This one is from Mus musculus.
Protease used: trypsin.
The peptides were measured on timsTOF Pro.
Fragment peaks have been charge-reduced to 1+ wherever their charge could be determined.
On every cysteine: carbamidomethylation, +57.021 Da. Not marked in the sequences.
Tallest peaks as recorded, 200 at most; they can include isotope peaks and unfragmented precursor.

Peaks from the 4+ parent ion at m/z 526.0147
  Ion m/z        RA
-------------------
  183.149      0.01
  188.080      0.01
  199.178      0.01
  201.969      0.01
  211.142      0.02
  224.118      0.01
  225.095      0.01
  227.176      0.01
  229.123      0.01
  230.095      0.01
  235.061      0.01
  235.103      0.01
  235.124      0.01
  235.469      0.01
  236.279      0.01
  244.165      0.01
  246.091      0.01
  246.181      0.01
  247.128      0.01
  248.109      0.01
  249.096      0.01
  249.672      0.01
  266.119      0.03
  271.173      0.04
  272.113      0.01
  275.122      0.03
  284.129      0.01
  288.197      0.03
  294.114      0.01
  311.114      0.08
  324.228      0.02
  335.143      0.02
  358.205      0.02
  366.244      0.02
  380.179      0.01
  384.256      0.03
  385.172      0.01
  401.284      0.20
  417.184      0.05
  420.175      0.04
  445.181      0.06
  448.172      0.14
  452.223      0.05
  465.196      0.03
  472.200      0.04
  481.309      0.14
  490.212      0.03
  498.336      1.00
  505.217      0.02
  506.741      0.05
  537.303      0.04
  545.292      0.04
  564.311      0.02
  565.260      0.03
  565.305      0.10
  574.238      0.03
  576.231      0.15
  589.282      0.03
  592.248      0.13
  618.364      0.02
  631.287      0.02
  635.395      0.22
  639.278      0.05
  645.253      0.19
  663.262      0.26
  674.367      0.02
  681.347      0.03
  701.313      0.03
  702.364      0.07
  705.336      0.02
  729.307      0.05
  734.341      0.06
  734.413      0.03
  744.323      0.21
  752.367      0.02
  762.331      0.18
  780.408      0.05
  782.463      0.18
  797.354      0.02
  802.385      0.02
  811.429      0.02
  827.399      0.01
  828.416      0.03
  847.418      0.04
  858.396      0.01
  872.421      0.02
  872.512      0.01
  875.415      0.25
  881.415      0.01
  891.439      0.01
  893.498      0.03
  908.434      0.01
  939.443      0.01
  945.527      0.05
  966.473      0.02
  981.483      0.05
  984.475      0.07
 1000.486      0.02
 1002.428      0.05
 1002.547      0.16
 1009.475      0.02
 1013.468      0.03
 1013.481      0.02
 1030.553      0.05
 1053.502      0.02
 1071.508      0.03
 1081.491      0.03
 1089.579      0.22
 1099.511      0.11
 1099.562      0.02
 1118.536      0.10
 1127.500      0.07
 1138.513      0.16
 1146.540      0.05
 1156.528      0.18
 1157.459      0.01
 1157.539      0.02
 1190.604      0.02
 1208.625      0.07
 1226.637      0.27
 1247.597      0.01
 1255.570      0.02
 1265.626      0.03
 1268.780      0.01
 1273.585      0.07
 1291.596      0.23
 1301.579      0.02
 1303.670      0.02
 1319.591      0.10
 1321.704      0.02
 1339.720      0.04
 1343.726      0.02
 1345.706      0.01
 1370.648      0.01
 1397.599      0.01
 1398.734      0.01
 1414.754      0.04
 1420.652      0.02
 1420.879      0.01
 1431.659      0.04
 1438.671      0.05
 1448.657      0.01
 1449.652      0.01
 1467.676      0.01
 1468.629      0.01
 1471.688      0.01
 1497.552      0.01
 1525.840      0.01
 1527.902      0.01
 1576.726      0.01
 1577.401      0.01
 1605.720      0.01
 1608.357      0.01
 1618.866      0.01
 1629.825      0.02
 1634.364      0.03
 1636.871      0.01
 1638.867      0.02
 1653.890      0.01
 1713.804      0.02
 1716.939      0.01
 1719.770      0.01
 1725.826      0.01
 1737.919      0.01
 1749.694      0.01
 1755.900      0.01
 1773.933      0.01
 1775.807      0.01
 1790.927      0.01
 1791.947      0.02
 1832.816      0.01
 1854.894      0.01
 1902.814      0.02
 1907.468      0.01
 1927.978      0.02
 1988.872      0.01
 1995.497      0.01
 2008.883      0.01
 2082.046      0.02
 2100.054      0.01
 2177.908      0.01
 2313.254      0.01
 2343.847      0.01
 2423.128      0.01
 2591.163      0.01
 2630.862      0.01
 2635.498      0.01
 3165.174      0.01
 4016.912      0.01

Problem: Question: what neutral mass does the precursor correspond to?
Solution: In daltons, 2100.030, from (m/z − 1.00728) × 4.

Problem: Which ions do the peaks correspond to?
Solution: 401.284 [y3] | 498.336 [y4] | 249.672 [y4++] | 635.395 [y5] | 782.463 [y6] | 945.527 [y7] | 1002.547 [y8] | 1089.579 [y9] | 545.292 [y9++] | 1226.637 [y10] | 1339.720 [y11] | 1653.890 [y14] | 1790.927 [y15] | 1927.978 [y16] | 311.114 [b2] | 448.172 [b3] | 576.231 [b4] | 663.262 [b5] | 762.331 [b6] | 875.415 [b7] | 506.741 [b8++] | 1099.511 [b9] | 1156.528 [b10] | 1319.591 [b11] | 271.173 [y2-NH3] | 384.256 [y3-NH3] | 481.309 [y4-NH3] | 618.364 [y5-NH3] | 1208.625 [y10-H2O] | 1321.704 [y11-H2O] | 645.253 [b5-H2O] | 744.323 [b6-H2O] | 858.396 [b7-NH3] | 1081.491 [b9-H2O] | 1138.513 [b10-H2O] | 1301.579 [b11-H2O] | 1448.657 [b12-H2O] | 420.175 [a3] | 734.341 [a6] | 847.418 [a7] | 1071.508 [a9] | 1291.596 [a11] | 183.149 [internal PL-CO] | 199.178 [internal LL-CO] | 211.142 [internal PL] | 225.095 [internal HS] | 227.176 [internal LL] | 247.128 [internal HH-CO] | 275.122 [internal HH] | 324.228 [internal PLL] | 445.181 [internal HSGY] | 452.223 [internal HQSV] | 490.212 [internal HHQS] | 505.217 [internal GYFH] | 1157.539 [b10 isotope]

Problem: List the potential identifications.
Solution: [Acetyl]-MHHQSVLHSGYFHPLLR
Confidence: 99%
Next best: none

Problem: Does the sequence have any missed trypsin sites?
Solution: No missed sites.

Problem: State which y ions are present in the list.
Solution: y3, y4, y5, y6, y7, y8, y9, y10, y11, y14, y15 and y16.